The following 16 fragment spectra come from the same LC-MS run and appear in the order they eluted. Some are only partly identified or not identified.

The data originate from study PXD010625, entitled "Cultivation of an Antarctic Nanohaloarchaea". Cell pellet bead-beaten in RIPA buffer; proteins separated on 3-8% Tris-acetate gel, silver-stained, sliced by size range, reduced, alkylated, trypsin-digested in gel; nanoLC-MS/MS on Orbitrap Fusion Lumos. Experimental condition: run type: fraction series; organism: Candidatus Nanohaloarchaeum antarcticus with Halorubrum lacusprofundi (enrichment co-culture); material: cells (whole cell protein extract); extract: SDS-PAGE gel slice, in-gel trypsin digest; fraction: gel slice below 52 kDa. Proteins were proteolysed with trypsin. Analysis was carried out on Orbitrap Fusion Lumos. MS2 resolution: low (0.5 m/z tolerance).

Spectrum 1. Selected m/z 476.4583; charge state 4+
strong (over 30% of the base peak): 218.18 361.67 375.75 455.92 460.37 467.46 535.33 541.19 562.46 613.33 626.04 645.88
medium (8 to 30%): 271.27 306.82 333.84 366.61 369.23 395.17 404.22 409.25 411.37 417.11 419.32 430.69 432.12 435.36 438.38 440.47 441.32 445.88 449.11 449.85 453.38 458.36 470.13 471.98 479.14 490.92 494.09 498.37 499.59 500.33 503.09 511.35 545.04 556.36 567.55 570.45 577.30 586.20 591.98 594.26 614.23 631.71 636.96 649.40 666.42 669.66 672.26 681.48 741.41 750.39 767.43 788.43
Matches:
1) RPDEDHM(ox)TYEAHADAK as its M+1 isotope [high, 99%]
Modifications: oxidation on M7
Share of listed intensity explained: 31%
Precursor neutral mass: 1901.804 Da (M+1 peak)
Interpreted peaks: y2 +AK = 218.18 | y4 +AD = 404.22 | y5 +H = 541.19 | y7 +EA = 741.41 | y13(2+) = 767.43 | b3 +RPD = 369.23 | b5 +ED = 613.33 | b6 +H = 750.39 | b6(2+) = 375.75 | b11(2+) = 681.48 | b14(3+) +HAD = 562.46 | b5 isotope = 614.23

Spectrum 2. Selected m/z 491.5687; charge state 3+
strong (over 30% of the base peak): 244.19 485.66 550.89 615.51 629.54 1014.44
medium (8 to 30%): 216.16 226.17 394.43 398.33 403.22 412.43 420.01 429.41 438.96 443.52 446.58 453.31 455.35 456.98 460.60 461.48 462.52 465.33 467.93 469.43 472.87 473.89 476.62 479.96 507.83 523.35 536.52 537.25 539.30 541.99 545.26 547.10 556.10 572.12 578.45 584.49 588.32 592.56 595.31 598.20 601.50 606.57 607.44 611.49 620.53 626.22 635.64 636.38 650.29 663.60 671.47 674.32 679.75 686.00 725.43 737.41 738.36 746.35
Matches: unassigned
Precursor neutral mass: 1471.684 Da

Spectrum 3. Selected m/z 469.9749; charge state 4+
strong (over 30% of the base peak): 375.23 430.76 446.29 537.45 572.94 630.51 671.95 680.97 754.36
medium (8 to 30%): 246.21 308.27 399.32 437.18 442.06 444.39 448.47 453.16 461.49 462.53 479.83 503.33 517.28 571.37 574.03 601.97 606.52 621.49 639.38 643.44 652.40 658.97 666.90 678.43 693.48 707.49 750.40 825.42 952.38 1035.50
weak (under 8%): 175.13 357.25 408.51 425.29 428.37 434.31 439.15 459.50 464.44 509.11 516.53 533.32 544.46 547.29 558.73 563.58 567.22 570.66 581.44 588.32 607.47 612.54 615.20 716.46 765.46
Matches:
1) LH(cam)ELEAHADADTAAEAR [low, 40%]
2) (cam)-LHELEAHADADTAAEAR [very low, 35%]
Precursor neutral mass: 1875.870 Da
Interpreted peaks, assuming the first: y1 +R = 175.13 | y2 +A = 246.21 | y3 +E = 375.23 | y4 +A = 446.29 | y5 +A = 517.28 | b2 +LH(cam) = 308.27 | b3 +E = 437.18 | b6 +LEA = 750.40 | b7(2+) +H = 444.39 | b8(2+) +A = 479.83 | b9(2+) +D = 537.45 | b10(2+) +A = 572.94 | b11(2+) +D = 630.51 | b12(2+) +T = 680.97 | y3-H2O = 357.25 | b11-H2O(2+) = 621.49 | b12-H2O(2+) = 671.95 | b13-H2O(2+) = 707.49

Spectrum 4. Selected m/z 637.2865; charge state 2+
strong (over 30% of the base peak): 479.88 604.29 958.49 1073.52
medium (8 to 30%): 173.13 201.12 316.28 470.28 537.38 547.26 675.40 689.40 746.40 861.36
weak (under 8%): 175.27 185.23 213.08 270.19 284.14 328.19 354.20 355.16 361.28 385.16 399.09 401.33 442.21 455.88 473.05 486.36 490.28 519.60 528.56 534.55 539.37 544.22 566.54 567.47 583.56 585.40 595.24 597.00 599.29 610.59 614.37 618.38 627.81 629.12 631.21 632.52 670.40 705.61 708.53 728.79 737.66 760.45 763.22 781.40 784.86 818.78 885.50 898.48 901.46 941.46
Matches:
1) SLDPDAAGGEE(cam)R [low, 60%]
2) SLDPDAAGGE(cam)ER [very low, 10%]
Precursor neutral mass: 1272.558 Da
Interpreted peaks, assuming the first: y1 +R = 175.27 | y2 +E(cam) = 361.28 | y3 +E = 490.28 | y4 +G = 547.26 | y5 +G = 604.29 | y6 +A = 675.40 | y7 +A = 746.40 | y8 +D = 861.36 | y9 +P = 958.49 | y9(2+) = 479.88 | y10 +D = 1073.52 | y10(2+) = 537.38 | b2 +SL = 201.12 | b3 +D = 316.28 | b6 +PDA = 599.29 | b7 +A = 670.40 | y9-NH3 = 941.46 | a2 = 173.13

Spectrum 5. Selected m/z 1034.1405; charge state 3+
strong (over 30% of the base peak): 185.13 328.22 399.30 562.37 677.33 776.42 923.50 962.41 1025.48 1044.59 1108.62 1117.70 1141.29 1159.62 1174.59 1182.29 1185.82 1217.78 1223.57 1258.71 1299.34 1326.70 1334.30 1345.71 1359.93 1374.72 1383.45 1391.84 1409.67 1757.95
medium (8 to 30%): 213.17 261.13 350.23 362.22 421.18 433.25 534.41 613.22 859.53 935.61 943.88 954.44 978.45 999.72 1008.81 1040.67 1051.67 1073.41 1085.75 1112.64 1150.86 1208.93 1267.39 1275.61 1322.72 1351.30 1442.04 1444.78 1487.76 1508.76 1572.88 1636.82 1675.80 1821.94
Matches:
1) IVDAYAE(cam)AMEEGKGAVSVDGQM(ox)VDEATNK [low, 40%]
2) IVDAYAEAM(cam)EEGKGAVSVDGQM(ox)VDEATNK [very low, 20%]
Precursor neutral mass: 3099.400 Da
Interpreted peaks, assuming the first: y2 +NK = 261.13 | y3 +T = 362.22 | y4 +A = 433.25 | y6 +DE = 677.33 | y7 +V = 776.42 | y8 +M(ox) = 923.50 | y9 +Q = 1051.67 | y10 +G = 1108.62 | y11 +D = 1223.57 | y12 +V = 1322.72 | y13 +S = 1409.67 | y14 +V = 1508.76 | y16 +GA = 1636.82 | y18 +GK = 1821.94 | y20(2+) +EE = 1040.67 | y22(2+) +AM = 1141.29 | y27(2+) = 1444.78 | b2 +IV = 213.17 | b3 +D = 328.22 | b4 +A = 399.30 | b20(2+) = 1025.48 | a2 = 185.13 | a5 = 534.41 | y5 or b5 = 562.37

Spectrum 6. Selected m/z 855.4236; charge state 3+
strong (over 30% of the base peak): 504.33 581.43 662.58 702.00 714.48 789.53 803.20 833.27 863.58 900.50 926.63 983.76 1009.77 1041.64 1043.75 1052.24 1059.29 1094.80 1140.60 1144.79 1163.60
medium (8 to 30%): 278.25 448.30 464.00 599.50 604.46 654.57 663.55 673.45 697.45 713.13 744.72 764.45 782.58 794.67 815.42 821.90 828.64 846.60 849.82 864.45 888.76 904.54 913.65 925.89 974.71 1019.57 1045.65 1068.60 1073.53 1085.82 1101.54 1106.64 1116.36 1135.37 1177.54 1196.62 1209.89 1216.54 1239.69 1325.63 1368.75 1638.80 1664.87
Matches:
1) GYIKHN(deam)GEPAQEVVDHGQGVAVMK [high, 98%]
Modifications: deamidation on N6
Mass error: +0.0 ppm
Share of listed intensity explained: 68%
Precursor neutral mass: 2563.249 Da
Interpreted peaks: y2 +MK = 278.25 | y4 +AV = 448.30 | y6 +GV = 604.46 | y8 +GQ = 789.53 | y9 +H = 926.63 | y9(2+) = 464.00 | y10 +D = 1041.64 | y11 +V = 1140.60 | y12 +V = 1239.69 | y13 +E = 1368.75 | y16 +PAQ = 1664.87 | y16(2+) = 833.27 | y18(2+) +GE = 925.89 | y19(2+) +N(deam) = 983.76 | y20(2+) +H = 1052.24 | y20(3+) = 702.00 | y21(2+) +K = 1116.36 | y21(3+) = 744.72 | b5 = 599.50 | b6 +N(deam) = 714.48 | b8 +GE = 900.50 | b10 +PA = 1068.60 | b11 +Q = 1196.62 | b12 +E = 1325.63 | b13(2+) +V = 713.13 | b15 +VD = 1638.80 | b19(2+) = 1009.77 | b19(3+) = 673.45 | b20(2+) +V = 1059.29 | b21(2+) +A = 1094.80 | b23(2+) +VM = 1209.89 | y19-H2O(2+) = 974.71 | b5-H2O = 581.43 | b6-NH3 = 697.45 | b21-H2O(2+) = 1085.82 | b22-H2O(2+) = 1135.37 | b12-H2O(2+) or b18(3+) = 654.57 | b16(2+) or y17-H2O(2+) = 888.76 | precursor-H2O(3+) = 849.82

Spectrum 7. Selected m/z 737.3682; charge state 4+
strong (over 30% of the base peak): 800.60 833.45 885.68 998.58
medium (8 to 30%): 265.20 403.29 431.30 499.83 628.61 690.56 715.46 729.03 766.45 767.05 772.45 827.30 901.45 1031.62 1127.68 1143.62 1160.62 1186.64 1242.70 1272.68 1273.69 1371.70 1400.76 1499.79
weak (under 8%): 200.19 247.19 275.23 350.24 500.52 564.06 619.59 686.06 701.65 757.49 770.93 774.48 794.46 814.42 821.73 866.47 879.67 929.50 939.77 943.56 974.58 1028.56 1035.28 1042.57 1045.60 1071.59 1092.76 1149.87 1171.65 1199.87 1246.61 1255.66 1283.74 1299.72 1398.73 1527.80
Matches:
1) EYGVVTLDGDRVTGIDEKPEGPVETNR as its M+1 isotope [high, 99%]
Modifications: none
Share of listed intensity explained: 49%
Precursor neutral mass: 2945.444 Da (M+1 peak)
Interpreted peaks: y6 = 715.46 | y7 +G = 772.45 | y8 +E = 901.45 | y9 +P = 998.58 | y9(2+) = 499.83 | y10(2+) +K = 564.06 | y11 +E = 1255.66 | y11(2+) = 628.61 | y12(2+) +D = 686.06 | y14(2+) +GI = 770.93 | y15(2+) +T = 821.73 | y19(2+) = 1035.28 | y19(3+) = 690.56 | y20(2+) +D = 1092.76 | y20(3+) = 729.03 | y21(3+) +L = 766.45 | y22(2+) +T = 1199.87 | y23(3+) +V = 833.45 | b3 +EYG = 350.24 | b18(2+) = 974.58 | y23-H2O(3+) = 827.30 | b2-H2O = 275.23 | b4-H2O = 431.30 | b10-H2O = 1031.62 | a2 = 265.20

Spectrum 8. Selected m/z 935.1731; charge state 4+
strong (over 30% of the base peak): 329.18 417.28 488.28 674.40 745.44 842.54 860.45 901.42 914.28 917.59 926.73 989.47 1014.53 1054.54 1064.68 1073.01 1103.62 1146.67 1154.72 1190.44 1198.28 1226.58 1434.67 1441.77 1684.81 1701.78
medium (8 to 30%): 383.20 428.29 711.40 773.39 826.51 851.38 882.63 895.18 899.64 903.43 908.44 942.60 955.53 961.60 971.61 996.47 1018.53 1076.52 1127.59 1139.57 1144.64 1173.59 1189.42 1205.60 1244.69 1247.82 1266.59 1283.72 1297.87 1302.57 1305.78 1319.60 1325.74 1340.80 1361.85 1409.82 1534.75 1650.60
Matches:
1) VNDVSED(me)QIETVSYGEEKPAVDESNEDAWAQNR [low, 55%]
2) VNDVSE(me)DQIETVSYGEEKPAVDESNEDAWAQNR [very low, 20%]
3) VND(me)VSEDQIETVSYGEEKPAVDESNEDAWAQNR [very low, 10%]
Precursor neutral mass: 3736.663 Da
Interpreted peaks, assuming the first: y3 +QNR = 417.28 | y4 +A = 488.28 | y5 +W = 674.40 | y6 +A = 745.44 | y7 +D = 860.45 | y8 +E = 989.47 | y9 +N = 1103.62 | y10 +S = 1190.44 | y11 +E = 1319.60 | y12 +D = 1434.67 | y15 +PAV = 1701.78 | y15(2+) = 851.38 | y19(2+) = 1073.01 | y20(2+) +Y = 1154.72 | y21(2+) +S = 1198.28 | y22(2+) +V = 1247.82 | b3 +VND = 329.18 | b4 +V = 428.29 | b7 +SED(me) = 773.39 | b8 +Q = 901.42 | b9 +I = 1014.53 | b11 +ET = 1244.69 | y10-NH3 = 1173.59 | y11-NH3 = 1302.57 | b9-H2O = 996.47 | b11-H2O = 1226.58 | b12-H2O = 1325.74

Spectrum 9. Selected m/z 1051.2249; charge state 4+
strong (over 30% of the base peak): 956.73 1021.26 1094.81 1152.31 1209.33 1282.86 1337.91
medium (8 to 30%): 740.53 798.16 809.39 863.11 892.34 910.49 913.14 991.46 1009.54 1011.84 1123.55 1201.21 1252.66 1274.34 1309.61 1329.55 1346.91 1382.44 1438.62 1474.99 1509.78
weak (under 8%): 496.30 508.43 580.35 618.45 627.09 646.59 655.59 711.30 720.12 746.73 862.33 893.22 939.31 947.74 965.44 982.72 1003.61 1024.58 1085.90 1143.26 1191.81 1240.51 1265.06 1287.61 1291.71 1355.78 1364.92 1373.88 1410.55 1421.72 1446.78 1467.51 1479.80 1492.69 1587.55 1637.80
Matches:
1) VVDEHNDTVNEGEAQFNDFESTEDMLGSARENIPVHR as its M+1 isotope [fairly high, 95%]
Modifications: none
Share of listed intensity explained: 78%
Precursor neutral mass: 4200.870 Da (M+1 peak)
Interpreted peaks: y4 = 508.43 | y11(2+) = 618.45 | y13 +ML = 1479.80 | y13(2+) = 740.53 | y14(2+) +D = 798.16 | y16(2+) +TE = 913.14 | y17(2+) +S = 956.73 | y18(2+) +E = 1021.26 | y19(2+) +F = 1094.81 | y20(2+) +D = 1152.31 | y21(2+) +N = 1209.33 | y22(2+) +F = 1282.86 | y23(2+) +Q = 1346.91 | y24(2+) +A = 1382.44 | y25(2+) +E = 1446.78 | b5 = 580.35 | b7 +ND = 809.39 | b8 +T = 910.49 | b9 +V = 1009.54 | b10 +N = 1123.55 | b11 +E = 1252.66 | b11(2+) = 627.09 | b12 +G = 1309.61 | b12(2+) = 655.59 | b13 +E = 1438.62 | b13(2+) = 720.12 | b14 +A = 1509.78 | b15 +Q = 1637.80 | y8-NH3 = 1003.61 | y23-H2O(2+) = 1337.91 | b9-H2O = 991.46 | b13-NH3 = 1421.72 | b14-NH3 = 1492.69

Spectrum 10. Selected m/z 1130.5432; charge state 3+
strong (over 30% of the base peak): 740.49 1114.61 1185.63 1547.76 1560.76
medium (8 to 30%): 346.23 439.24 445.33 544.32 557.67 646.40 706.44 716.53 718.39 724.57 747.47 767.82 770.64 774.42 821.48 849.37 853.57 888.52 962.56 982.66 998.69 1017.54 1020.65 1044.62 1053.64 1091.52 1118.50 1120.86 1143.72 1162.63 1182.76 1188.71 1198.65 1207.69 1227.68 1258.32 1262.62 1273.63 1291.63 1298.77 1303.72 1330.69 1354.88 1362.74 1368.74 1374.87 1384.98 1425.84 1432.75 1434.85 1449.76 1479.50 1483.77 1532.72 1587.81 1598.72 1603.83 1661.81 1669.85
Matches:
1) ETHAPEALLEAEAAGDLADDGEEAEIPVVVGNR as its M+2 isotope [high, 99%]
Modifications: none
Share of listed intensity explained: 35%
Precursor neutral mass: 3388.608 Da (M+2 peak)
Interpreted peaks: y3 +GNR = 346.23 | y4 +V = 445.33 | y5 +V = 544.32 | y7 +PV = 740.49 | y8 +I = 853.57 | y9 +E = 982.66 | y10 +A = 1053.64 | y11 +E = 1182.76 | y13 +GE = 1368.74 | y14 +D = 1483.77 | y15 +D = 1598.72 | y16 +A = 1669.85 | b4 = 439.24 | b8 = 849.37 | b9 +L = 962.56 | b10 +E = 1091.52 | b11 +A = 1162.63 | b12 +E = 1291.63 | b12(2+) = 646.40 | b7-H2O = 718.39 | b12-H2O = 1273.63 | a8 = 821.48

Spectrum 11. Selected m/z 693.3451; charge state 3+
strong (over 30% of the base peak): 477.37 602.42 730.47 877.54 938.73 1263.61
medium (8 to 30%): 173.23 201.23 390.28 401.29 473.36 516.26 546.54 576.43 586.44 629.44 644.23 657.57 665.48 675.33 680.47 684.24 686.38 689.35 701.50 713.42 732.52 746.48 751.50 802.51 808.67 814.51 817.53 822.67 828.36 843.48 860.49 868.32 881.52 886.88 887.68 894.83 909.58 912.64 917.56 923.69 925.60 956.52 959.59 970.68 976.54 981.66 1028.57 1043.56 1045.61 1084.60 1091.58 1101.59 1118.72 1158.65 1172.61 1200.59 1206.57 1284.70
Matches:
1) SSQIGLDIGDDVFQENLAR as its M+1 isotope [high, 99%]
Modifications: none
Share of listed intensity explained: 38%
Precursor neutral mass: 2077.013 Da (M+1 peak)
Interpreted peaks: y5 = 602.42 | y6 +Q = 730.47 | y7 +F = 877.54 | y8 +V = 976.54 | y9 +D = 1091.58 | y9(2+) = 546.54 | y10 +D = 1206.57 | y11 +G = 1263.61 | y13(2+) +DI = 746.48 | b6 = 586.44 | b7 +D = 701.50 | b8 +I = 814.51 | b11 +GDD = 1101.59 | b12 +V = 1200.59 | y6-NH3 = 713.42 | y8-NH3 = 959.59 | y15-H2O(2+) = 822.67 | b13-H2O(2+) = 665.48 | y4 or b5 = 473.36

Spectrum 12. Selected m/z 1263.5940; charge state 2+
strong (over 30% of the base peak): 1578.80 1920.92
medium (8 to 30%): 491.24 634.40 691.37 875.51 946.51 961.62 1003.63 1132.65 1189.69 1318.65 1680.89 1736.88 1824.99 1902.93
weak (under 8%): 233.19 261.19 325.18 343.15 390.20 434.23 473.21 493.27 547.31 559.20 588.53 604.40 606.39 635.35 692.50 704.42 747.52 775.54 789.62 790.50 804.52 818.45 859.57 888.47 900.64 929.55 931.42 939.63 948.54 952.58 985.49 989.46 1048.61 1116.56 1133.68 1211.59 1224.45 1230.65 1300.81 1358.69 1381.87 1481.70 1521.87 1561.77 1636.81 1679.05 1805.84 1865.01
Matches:
1) LFETDPSGTPYE(cam)WQALSIGSDR [low, 40%]
2) LFETDPSGTPYEWQALSIGSD(cam)R [very low, 25%]
Precursor neutral mass: 2525.173 Da
Interpreted peaks, assuming the first: y4 = 434.23 | y5 +I = 547.31 | y6 +S = 634.40 | y7 +L = 747.52 | y8 +A = 818.45 | y9 +Q = 946.51 | y10 +W = 1132.65 | y11 +E(cam) = 1318.65 | y12 +Y = 1481.70 | y13 +P = 1578.80 | y15 +GT = 1736.88 | y17 +PS = 1920.92 | b2 +LF = 261.19 | b3 +E = 390.20 | b4 +T = 491.24 | b5 +D = 606.39 | b9 = 948.54 | y9-NH3 = 929.55 | y13-NH3 = 1561.77 | y16-H2O = 1805.84 | y17-H2O = 1902.93 | b4-H2O = 473.21 | b9-NH3 = 931.42 | a2 = 233.19 | y6 isotope = 635.35

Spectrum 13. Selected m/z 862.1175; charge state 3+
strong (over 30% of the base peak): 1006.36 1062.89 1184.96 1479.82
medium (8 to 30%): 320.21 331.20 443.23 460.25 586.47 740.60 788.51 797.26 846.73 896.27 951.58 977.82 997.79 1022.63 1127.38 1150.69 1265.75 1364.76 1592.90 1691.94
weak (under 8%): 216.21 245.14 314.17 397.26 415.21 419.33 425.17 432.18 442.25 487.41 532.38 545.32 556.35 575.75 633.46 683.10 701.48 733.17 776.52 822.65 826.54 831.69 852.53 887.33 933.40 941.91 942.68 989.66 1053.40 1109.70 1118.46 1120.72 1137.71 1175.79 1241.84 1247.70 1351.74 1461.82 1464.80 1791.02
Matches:
1) TNDEIGYVVIDVDKAYSDVALRK as its M+1 isotope [high, 99%]
Modifications: none
Share of listed intensity explained: 84%
Precursor neutral mass: 2583.331 Da (M+1 peak)
Interpreted peaks: y4 = 487.41 | y5 +V = 586.47 | y6 +D = 701.48 | y7 +S = 788.51 | y8 +Y = 951.58 | y9 +A = 1022.63 | y10 +K = 1150.69 | y11 +D = 1265.75 | y11(2+) = 633.46 | y12 +V = 1364.76 | y12(2+) = 683.10 | y13 +D = 1479.82 | y13(2+) = 740.60 | y14 +I = 1592.90 | y14(2+) = 797.26 | y15 +V = 1691.94 | y15(2+) = 846.73 | y16 +V = 1791.02 | y16(2+) = 896.27 | y17(2+) +Y = 977.82 | y18(2+) +G = 1006.36 | y19(2+) +I = 1062.89 | y20(2+) +E = 1127.38 | y21(2+) +D = 1184.96 | y22(2+) +N = 1241.84 | b2 +TN = 216.21 | b3 +D = 331.20 | b4 +E = 460.25 | b7(2+) +IGY = 397.26 | b17(2+) = 941.91 | y11-H2O = 1247.70 | y13-H2O = 1461.82 | y18-NH3(2+) = 997.79 | y21-H2O(2+) = 1175.79 | b3-NH3 = 314.17 | b4-H2O = 442.25 | b4-NH3 = 443.23 | b5-NH3 = 556.35 | a4 = 432.18 | a5 = 545.32

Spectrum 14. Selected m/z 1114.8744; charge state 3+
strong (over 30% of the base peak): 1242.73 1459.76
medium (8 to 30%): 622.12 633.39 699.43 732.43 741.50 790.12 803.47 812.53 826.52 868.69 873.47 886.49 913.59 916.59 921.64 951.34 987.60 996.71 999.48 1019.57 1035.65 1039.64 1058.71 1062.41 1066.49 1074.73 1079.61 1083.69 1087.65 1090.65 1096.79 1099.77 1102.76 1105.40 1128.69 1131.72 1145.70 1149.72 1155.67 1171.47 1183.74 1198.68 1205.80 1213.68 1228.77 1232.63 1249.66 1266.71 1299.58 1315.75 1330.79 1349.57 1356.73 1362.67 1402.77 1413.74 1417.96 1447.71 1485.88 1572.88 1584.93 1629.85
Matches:
1) IVNASYDGTDLTIC(cam)STGIGC(cam)PSAAIAVEELSR as its M+2 isotope [fairly high, 90%]
Modifications: carbamidomethylation on C14 and carbamidomethylation on C20
Share of listed intensity explained: 45%
Precursor neutral mass: 3341.601 Da (M+2 peak)
Interpreted peaks: y5 = 633.39 | y6 +V = 732.43 | y7 +A = 803.47 | y8 +I = 916.59 | y9 +A = 987.60 | y10 +A = 1058.71 | y11 +S = 1145.70 | y12 +P = 1242.73 | y12(2+) = 622.12 | y13 +C(cam) = 1402.77 | y14 +G = 1459.76 | y15 +I = 1572.88 | y16 +G = 1629.85 | y21(2+) = 1096.79 | b9 = 921.64 | b11 +DL = 1149.72 | y11-NH3 = 1128.69 | b12-H2O = 1232.63

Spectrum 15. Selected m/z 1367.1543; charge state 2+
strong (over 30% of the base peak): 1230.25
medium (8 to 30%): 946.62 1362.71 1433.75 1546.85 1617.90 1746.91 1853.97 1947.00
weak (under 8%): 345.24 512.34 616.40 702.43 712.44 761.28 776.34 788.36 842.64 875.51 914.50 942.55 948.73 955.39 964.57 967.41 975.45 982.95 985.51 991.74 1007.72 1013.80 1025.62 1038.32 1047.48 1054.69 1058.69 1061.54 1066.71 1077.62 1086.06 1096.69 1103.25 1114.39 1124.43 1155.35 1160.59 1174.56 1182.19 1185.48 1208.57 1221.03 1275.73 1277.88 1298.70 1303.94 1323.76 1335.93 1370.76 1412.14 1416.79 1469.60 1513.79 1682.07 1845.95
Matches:
1) SDAPPGPYTVEALASDVDAVC(cam)AAEGIR as its M+2 isotope [high, 99%]
Modifications: carbamidomethylation on C21
Share of listed intensity explained: 43%
Precursor neutral mass: 2732.294 Da (M+2 peak)
Interpreted peaks: y3 +GIR = 345.24 | y6 +AAE = 616.40 | y7 +C(cam) = 776.34 | y8 +V = 875.51 | y9 +A = 946.62 | y10 +D = 1061.54 | y11 +V = 1160.59 | y12 +D = 1275.73 | y13 +S = 1362.71 | y14 +A = 1433.75 | y15 +L = 1546.85 | y16 +A = 1617.90 | y17 +E = 1746.91 | y18 +V = 1845.95 | y19 +T = 1947.00 | b10 = 985.51 | b12 +EA = 1185.48 | b13 +L = 1298.70 | y14-NH3 = 1416.79 | b10-H2O = 967.41 | b11-H2O = 1096.69

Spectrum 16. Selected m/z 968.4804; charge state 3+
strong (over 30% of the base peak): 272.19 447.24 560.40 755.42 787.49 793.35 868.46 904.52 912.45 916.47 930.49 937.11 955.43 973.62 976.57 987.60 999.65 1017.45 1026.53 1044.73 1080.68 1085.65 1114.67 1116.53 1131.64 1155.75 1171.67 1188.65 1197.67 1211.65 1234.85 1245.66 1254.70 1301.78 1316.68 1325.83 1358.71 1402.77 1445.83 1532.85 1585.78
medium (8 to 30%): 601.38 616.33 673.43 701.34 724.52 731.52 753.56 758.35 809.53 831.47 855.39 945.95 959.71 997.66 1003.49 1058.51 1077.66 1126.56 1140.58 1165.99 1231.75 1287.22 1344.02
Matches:
1) AISAFATAGQVLGEPYADIASDALSFC(cam)R as its M+2 isotope [fairly high, 90%]
Modifications: carbamidomethylation on C27
Share of listed intensity explained: 22%
Precursor neutral mass: 2902.419 Da (M+2 peak)
Interpreted peaks: y6 = 753.56 | y7 +D = 868.46 | y8 +S = 955.43 | y9 +A = 1026.53 | y11 +DI = 1254.70 | y12 +A = 1325.83 | y14 +PY = 1585.78 | y14(2+) = 793.35 | b3 +AIS = 272.19 | b14 = 1316.68 | b21(2+) or b11 = 1017.45